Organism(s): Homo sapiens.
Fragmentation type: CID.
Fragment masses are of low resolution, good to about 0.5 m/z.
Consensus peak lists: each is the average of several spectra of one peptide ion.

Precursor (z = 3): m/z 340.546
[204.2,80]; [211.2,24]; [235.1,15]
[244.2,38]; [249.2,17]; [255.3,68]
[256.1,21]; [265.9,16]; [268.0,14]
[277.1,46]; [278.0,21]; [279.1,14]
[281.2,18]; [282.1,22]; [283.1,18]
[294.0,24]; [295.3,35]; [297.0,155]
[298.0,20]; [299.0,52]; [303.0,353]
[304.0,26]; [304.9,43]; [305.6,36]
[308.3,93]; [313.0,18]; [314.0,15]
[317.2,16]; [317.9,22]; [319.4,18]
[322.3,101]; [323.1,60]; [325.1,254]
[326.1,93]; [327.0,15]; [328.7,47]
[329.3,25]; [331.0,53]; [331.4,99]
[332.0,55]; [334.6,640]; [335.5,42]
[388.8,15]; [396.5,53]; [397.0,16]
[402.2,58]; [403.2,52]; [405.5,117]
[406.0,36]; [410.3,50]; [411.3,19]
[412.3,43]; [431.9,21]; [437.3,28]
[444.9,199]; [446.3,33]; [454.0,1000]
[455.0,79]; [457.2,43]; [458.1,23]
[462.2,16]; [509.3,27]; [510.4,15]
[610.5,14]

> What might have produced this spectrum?
IPAKTPPAPK (secure, 99%)

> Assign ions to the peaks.
211.2 = b2; 244.2 = y2; 282.1 = b3; 303.0 = y9+++; 334.6 = precursor-H2O+++; 405.5 = y8++; 410.3 = b4; 411.3 = b4 iso1; 412.3 = y4; 444.9 = y9-H2O++; 454.0 = y9++; 509.3 = y5

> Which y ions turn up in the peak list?
y2, y4, y5, y8 and y9.

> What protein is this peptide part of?
Microtubule-associated protein tau (MAPT, P10636), residues 488 to 497.

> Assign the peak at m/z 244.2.
Assignment for m/z 244.2: y2, i.e. the last 2 residues (PK), charge 1+.

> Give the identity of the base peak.
At m/z 454.0 the ion is y9++, which denotes the last 9 residues (PAKTPPAPK), charge 2+.